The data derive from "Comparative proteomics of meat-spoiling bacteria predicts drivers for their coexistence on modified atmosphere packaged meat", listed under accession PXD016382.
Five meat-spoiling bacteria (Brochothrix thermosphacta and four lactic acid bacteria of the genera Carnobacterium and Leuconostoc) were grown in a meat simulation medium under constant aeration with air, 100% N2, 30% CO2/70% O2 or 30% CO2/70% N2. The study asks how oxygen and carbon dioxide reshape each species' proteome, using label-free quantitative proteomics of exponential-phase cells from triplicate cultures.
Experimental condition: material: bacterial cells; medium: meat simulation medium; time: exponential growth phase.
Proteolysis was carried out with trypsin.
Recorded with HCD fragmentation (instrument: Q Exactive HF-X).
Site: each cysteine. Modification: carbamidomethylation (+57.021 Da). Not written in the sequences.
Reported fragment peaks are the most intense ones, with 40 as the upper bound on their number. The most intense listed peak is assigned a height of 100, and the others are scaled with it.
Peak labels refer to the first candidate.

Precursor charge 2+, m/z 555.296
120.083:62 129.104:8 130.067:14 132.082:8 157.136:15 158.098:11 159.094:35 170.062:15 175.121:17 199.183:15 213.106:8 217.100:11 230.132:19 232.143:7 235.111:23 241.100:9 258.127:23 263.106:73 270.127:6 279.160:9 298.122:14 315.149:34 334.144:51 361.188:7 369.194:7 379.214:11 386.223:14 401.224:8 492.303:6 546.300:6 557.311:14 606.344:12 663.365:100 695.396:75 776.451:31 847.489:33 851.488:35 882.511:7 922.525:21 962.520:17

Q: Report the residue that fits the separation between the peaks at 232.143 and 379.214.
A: A difference of 147.071 is observed; it matches phenylalanine (F), residue mass 147.068.

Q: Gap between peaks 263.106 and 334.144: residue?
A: Subtraction gives 71.038, which matches the residue mass of alanine (A) (71.037).

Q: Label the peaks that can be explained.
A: 175.121 is y1 +R | 232.143 is y2 +G | 379.214 is y3 +F | 492.303 is y4 +L | 606.344 is y5 +N | 663.365 is y6 +G | 776.451 is y7 +I | 847.489 is y8 +A | 962.520 is y9 +D | 263.106 is b2 +FD | 334.144 is b3 +A | 235.111 is a2 | 120.083 is Imm-F

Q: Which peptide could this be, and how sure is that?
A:
1. FDAIGNLFGR | 99%
Likely co-fragmented peptide: WAGVPFYIR [z=2] - 258.127 is b2 | 315.149 is b3 | 695.396 is y5 | 851.488 is y7 | 922.525 is y8